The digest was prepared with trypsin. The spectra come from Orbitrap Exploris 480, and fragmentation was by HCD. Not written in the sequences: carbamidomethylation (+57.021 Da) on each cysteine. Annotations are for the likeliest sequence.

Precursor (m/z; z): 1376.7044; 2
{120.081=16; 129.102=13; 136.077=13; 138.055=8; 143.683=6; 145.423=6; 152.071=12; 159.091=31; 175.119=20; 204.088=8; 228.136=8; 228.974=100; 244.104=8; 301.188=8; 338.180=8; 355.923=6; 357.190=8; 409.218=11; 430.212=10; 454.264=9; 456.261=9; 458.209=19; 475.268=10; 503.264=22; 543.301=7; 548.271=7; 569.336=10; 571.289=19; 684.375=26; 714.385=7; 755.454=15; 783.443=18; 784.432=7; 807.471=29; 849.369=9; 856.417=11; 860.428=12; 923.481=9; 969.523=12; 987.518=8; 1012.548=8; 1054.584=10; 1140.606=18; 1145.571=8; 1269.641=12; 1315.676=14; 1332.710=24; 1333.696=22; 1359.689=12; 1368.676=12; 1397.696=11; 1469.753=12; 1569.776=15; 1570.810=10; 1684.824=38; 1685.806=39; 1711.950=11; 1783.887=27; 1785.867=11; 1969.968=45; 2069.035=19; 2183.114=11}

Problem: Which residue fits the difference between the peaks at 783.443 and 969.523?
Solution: They sit 186.080 apart, and that matches tryptophan (W) (residue mass 186.079).

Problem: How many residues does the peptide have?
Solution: 24 residues.

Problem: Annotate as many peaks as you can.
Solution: Imm-F = 120.081, Imm-Y = 136.077, Imm-W = 159.091, y1 = 175.119, y2 = 338.180, GWL internal = 357.190, y3 = 409.218, a4 = 430.212, VGWL internal = 456.261, b4 = 458.209, b5 = 571.289, b6 = 684.375, b7 = 783.443, y7 = 807.471, b8 = 969.523, y10 = 1140.606, y11 = 1269.641, y12 = 1397.696, y14 = 1569.776, y15 = 1684.824, y16 = 1783.887, y17 = 1969.968, y18 = 2069.035

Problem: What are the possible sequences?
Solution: DVGWLLVWVDTAQEAFDTALLAYR, probability 99%